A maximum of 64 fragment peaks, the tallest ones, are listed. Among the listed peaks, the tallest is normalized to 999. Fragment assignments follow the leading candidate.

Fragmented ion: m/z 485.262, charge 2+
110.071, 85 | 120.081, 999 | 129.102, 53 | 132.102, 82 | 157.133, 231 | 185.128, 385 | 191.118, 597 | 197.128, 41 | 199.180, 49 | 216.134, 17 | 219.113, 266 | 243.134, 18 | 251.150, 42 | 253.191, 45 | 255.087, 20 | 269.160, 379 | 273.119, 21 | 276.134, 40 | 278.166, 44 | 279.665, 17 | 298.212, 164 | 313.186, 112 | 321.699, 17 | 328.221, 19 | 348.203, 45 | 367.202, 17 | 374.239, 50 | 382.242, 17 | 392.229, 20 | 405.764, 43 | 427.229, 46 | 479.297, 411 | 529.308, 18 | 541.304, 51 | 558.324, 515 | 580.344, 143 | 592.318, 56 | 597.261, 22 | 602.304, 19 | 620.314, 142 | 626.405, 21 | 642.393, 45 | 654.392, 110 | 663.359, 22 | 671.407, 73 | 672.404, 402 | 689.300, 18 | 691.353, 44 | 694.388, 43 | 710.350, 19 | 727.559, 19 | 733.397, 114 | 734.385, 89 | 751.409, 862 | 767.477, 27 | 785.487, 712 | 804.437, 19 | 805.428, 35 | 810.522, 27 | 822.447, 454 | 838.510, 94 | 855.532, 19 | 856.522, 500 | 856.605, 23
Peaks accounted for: y1 +L = 132.102; y2 +H = 269.160; y3 +L = 382.242; y4 +P = 479.297; y5 +T = 580.344; y6 +N = 694.388; y7 +G = 751.409; y8 +A = 822.447; b2 +FA = 219.113; b3 +G = 276.134; y2-H2O = 251.150; y7-H2O = 733.397; y7-NH3 = 734.385; y7-H2O++ = 367.202; y8-H2O = 804.437; a2 = 191.118; internal-GNT = 273.119; internal-PLH = 348.203; immonium H = 110.071; immonium F = 120.081
Call: FAGNTPLHL
Certainty: high, 99%
Other contenders: none
Theoretical neutral mass: 968.5080 Da | Explained intensity: 52% | Backbone bonds with an ion: 8 of 8 | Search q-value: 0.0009 | Source protein: Nuclear factor NF-kappa-B p100 subunit (NFKB2, Q00653) | Protein's organism: Homo sapiens | Observed mass: 968.509 Da | Order not fixed by the main ion series: none

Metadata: Species of origin: Homo sapiens. Sample details: strain: CD4.221 HLA-C*03:03 transfectant; material: B cell line cells; treatment: HIV-1 NL4-3 infection; extract: HLA class I-bound peptides (W6/32 immunoprecipitation). There was no protease digestion in this experiment. Measurements were performed with Orbitrap Fusion Lumos as the instrument.